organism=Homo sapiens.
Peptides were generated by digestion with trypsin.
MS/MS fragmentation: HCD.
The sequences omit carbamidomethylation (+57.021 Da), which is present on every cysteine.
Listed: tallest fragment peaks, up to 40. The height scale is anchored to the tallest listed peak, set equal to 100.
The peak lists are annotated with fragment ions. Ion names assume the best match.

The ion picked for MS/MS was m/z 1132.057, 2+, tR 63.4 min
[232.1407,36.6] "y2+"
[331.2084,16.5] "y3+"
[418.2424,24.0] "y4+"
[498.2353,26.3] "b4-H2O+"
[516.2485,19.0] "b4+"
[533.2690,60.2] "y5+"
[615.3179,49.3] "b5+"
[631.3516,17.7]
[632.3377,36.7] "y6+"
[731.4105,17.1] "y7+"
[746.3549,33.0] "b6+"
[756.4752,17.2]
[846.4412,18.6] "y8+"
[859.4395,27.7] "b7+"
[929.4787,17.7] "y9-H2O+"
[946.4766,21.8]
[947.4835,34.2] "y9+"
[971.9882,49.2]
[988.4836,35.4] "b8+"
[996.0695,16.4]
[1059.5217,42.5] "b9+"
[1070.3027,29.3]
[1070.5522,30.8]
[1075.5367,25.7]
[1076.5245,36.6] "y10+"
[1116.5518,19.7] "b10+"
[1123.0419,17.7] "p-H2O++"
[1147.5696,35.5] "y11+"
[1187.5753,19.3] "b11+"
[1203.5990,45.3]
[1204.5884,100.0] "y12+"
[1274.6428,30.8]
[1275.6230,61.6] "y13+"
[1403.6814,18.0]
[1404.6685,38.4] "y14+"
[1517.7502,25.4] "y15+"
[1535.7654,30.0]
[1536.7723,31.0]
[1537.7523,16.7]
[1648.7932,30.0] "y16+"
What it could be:
- DITWVMLEAGAETDVVN(+0.98)SVGR (90%)
Modified residues: deamidation on N17 | Elemental formula: C97H155N25O35S | Intensity explained: 70% | Bonds covered: 16 of 20 | Source protein: Ankyrin repeat and MYND domain-containing protein 2 (ANKMY2, Q8IV38) | Protein positions: 94-114 | Organism: Homo sapiens | Neutral mass: 2262.099 Da